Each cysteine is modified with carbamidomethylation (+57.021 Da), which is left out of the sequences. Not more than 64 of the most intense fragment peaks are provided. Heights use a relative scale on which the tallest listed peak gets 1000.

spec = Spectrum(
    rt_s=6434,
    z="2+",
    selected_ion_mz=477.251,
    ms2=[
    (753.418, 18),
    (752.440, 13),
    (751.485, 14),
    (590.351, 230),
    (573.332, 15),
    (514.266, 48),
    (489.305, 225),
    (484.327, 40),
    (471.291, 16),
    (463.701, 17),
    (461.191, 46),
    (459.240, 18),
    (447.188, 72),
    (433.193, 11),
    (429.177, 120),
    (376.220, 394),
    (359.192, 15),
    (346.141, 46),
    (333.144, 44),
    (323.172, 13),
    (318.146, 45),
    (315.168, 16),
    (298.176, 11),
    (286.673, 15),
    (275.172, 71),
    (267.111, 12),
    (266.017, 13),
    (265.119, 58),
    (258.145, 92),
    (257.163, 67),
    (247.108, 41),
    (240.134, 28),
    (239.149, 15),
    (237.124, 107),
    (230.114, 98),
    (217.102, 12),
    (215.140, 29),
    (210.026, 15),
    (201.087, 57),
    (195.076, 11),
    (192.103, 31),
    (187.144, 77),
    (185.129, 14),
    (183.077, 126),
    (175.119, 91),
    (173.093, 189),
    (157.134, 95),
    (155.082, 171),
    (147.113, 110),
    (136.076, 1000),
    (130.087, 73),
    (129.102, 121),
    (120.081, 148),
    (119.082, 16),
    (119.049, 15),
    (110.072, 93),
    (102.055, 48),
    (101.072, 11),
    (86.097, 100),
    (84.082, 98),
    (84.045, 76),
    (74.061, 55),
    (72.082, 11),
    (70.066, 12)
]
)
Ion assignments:
m/z 147.113: y(1) +K
m/z 275.172: y(2) +Q
m/z 376.220: y(3) +T
m/z 489.305: y(4) +I
m/z 590.351: y(5) +T
m/z 753.418: y(6) +Y
m/z 201.087: b(2) +EA
m/z 129.102: y(1)-H2O
m/z 130.087: y(1)-NH3
m/z 257.163: y(2)-H2O
m/z 258.145: y(2)-NH3
m/z 359.192: y(3)-NH3
m/z 471.291: y(4)-H2O
m/z 286.673: y(5)-H2O++
m/z 183.077: b(2)-H2O
m/z 346.141: b(3)-H2O
m/z 447.188: b(4)-H2O
m/z 102.055: a(1)
m/z 173.093: a(2)
m/z 187.144: int TI-CO
m/z 215.140: int TI
m/z 230.114: int TQ
m/z 237.124: int YT-CO
m/z 247.108: int YT-H2O
m/z 265.119: int YT
m/z 74.061: imm. T
m/z 84.045: imm. E-H2O
m/z 84.082: imm. K-NH3
m/z 86.097: imm. L/I
m/z 101.072: imm. Q
m/z 136.076: imm. Y
Proposed peptides:
1. EAYTITQK [secure]
PTMs: none
Elemental formula: C42H68N10O15
Monoisotopic mass: 952.4866 Da
Share of listed intensity explained: 75%
Cleavages seen: 6 of 7
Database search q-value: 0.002
Protein's organism: Helicobacter pylori
Observed mass: 952.487 Da

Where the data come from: The sample was digested using trypsin.